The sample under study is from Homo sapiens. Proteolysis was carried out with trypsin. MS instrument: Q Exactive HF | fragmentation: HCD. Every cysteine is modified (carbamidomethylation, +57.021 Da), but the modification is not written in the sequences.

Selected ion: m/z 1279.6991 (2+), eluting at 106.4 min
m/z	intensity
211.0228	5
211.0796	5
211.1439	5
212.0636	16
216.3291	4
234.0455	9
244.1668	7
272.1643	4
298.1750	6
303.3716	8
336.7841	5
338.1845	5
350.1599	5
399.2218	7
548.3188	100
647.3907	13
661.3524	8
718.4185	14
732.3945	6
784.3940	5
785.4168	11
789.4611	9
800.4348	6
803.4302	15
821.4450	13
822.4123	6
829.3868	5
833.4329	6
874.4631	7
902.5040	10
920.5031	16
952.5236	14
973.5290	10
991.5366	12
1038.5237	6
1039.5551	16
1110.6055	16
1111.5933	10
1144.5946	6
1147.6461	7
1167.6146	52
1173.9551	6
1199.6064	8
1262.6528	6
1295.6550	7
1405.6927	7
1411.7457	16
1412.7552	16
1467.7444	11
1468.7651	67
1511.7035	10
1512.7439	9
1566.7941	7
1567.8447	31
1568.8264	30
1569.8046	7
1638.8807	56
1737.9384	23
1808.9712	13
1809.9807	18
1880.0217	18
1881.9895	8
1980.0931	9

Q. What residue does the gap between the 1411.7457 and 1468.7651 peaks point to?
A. With a residue mass of 57.0215, glycine (G) matches the gap of 57.0194.

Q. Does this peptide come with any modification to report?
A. Nope.

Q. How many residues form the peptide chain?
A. Its length is 25 residues.

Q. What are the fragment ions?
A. {"int PL": 211.1439, "b3-H2O": 298.1750, "y2": 338.1845, "b4-H2O": 399.2218, "y4": 548.3188, "y5": 647.3907, "b6-H2O": 661.3524, "y6": 718.4185, "b7-H2O": 732.3945, "y7": 789.4611, "b8-H2O": 803.4302, "b8": 821.4450, "b9-H2O": 902.5040, "b9": 920.5031, "y8": 952.5236, "b10-H2O": 973.5290, "b10": 991.5366, "y9": 1039.5551, "y10": 1110.6055, "b12": 1147.6461, "y11": 1167.6146, "y13": 1411.7457, "y13 M+1": 1412.7552, "y14": 1468.7651, "y15": 1567.8447, "y16": 1638.8807, "y17": 1737.9384, "y18": 1808.9712, "y18 M+1": 1809.9807, "y19": 1880.0217}

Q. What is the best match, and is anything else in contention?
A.
- TTLTYVAAVAVGMLGASYAAVPLYR	99%

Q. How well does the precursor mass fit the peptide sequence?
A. The deviation from the calculated m/z of 1279.6880 is +8.7 ppm.